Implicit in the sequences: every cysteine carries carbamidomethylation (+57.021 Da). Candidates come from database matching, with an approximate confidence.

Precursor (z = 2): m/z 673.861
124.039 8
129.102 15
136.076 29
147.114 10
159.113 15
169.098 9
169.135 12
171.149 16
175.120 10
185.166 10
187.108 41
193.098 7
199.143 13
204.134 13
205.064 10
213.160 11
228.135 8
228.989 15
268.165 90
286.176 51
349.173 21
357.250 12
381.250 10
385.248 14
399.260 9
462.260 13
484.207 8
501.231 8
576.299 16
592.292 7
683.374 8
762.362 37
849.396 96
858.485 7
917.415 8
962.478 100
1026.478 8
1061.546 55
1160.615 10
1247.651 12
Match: none found
Neutral mass: 1345.707 Da

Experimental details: Conditions of this sample: organism: Metallosphaera javensis and Candidatus Micrarchaeota ARM-1; material: whole cells; treatment: co-culture with symbiont ARM-1. The peptides result from digestion with trypsin. Measured on Orbitrap Exploris 480 (HCD).